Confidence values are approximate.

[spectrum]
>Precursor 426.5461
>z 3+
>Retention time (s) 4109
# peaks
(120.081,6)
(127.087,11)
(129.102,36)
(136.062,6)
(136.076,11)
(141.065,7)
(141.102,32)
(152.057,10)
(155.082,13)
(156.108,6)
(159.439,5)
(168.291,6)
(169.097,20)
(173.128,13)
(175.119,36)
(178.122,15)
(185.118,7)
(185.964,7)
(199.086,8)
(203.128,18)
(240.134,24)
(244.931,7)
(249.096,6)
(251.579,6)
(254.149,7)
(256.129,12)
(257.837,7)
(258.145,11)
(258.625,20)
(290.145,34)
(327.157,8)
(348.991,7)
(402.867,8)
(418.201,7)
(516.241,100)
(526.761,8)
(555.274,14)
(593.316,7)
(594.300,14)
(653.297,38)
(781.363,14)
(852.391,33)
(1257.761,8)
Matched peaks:
516.24 y4+
653.30 y5+
175.12 y1+
290.15 y2+
852.39 y7+
141.10 a2+
240.13 internal GTV-H2O
169.10 b2+
258.63 y4++
781.36 y6+
555.27 y10++
155.08 internal PG
256.13 internal PGT
258.15 internal GTV
127.09 internal PG-CO
327.16 y5++
526.76 y9++
402.87 y11+++
Match: APGTVAQHPEDR - high, 99%
Monoisotopic mass: 1276.6160 Da
Precursor mass error: +0.4 ppm
Share of listed intensity explained: 65%
Protein match: Regulatory protein SUAPRGA1 (AFUA_3G09030, Q4WXC6)
Measured neutral mass: 1276.616 Da
Residues the ladder does not order: T4-V5, P9-E10

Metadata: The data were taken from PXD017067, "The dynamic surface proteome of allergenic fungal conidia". Conditions of this sample: strain: CEA10; material: resting conidia. Protein digestion was performed with trypsin. Mass spectrometer used: Q Exactive.